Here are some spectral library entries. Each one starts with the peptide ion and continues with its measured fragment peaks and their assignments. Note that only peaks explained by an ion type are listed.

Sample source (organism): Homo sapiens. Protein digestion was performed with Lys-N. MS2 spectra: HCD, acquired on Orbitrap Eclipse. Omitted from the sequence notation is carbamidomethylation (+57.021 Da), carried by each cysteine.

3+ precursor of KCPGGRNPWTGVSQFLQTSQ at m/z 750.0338
ion 120.080: 78.8 [F immonium]
ion 130.049: 36.1 [y1-NH3]
ion 133.043: 18.6 [C(cam) immonium]
ion 147.076: 100.0 [y1]
ion 159.092: 23.9 [W immonium]
ion 212.102: 19.0 [int. PGG]
ion 217.080: 17.8 [y2-NH3]
ion 234.108: 65.8 [y2]
ion 289.131: 20.5 [b2]
ion 335.157: 25.2 [y3]
ion 606.295: 17.3 [b11++]
ion 655.826: 29.3 [b12++]
ion 656.339: 18.6 [b6]
ion 754.379: 23.1 [b14-H2O++]
ion 763.370: 52.6 [b14++]
ion 763.873: 57.8 [b14++ isotope]
ion 836.894: 72.1 [b15++]
ion 837.400: 99.5 [b15++ isotope]
ion 893.445: 46.9 [b16++]
Est. probability: 99%

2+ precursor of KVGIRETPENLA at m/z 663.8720
ion 203.138: 9.6 [y2]
ion 505.785: 25.2 [b9++]
ion 554.295: 28.5 [b10-NH3++]
ion 562.805: 100.0 [b10++]
ion 610.831: 9.9 [b11-NH3++]
ion 619.347: 31.1 [b11++]
ion 655.355: 21.8 [prec-NH3++]
ion 784.467: 22.7 [b7]
ion 1010.558: 29.7 [b9]
ion 1096.608: 10.0 [a10]
ion 1099.566: 39.8 [y10]
ion 1124.605: 54.5 [b10]
ion 1198.639: 18.0 [y11]
Est. probability: 99%

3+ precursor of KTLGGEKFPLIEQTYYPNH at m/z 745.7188
ion 120.080: 13.3 [F immonium]
ion 136.075: 32.4 [Y immonium]
ion 156.076: 76.4 [y1]
ion 183.148: 13.3 [int. PL-CO]
ion 211.144: 17.6 [int. PL]
ion 367.172: 100.0 [y3]
ion 530.233: 47.7 [y4]
ion 536.310: 24.3 [b10++]
ion 592.844: 13.2 [b11++]
ion 693.294: 14.1 [y5]
ion 714.411: 16.9 [b7]
ion 721.394: 16.5 [b13++]
ion 794.348: 23.0 [y6]
ion 843.457: 18.1 [b8-H2O]
ion 861.475: 32.1 [b8]
ion 905.395: 19.8 [y7-NH3]
ion 1051.457: 28.4 [y8]
ion 1071.632: 22.0 [b10]
ion 1164.521: 14.4 [y9]
Est. probability: 99%

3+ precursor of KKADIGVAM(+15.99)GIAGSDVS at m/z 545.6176
ion 129.102: 88.3 [b2++]
ion 205.119: 22.9 [y2]
ion 257.195: 20.8 [b2]
ion 260.087: 19.2 [int. GSD]
ion 331.124: 55.6 [int. AGSD]
ion 443.262: 24.0 [b4]
ion 465.754: 21.0 [b9++]
ion 494.268: 60.3 [b10++]
ion 550.808: 61.8 [b11++]
ion 556.341: 36.8 [b5]
ion 586.331: 41.8 [b12++]
ion 706.856: 33.0 [b15-H2O++]
ion 712.444: 39.6 [b7]
ion 715.869: 78.0 [b15++]
ion 716.370: 100.0 [b15++ isotope]
ion 783.474: 37.6 [b8]
ion 930.515: 27.0 [b9]
ion 987.513: 35.2 [b10]
ion 1100.609: 26.2 [b11]
Est. probability: 99%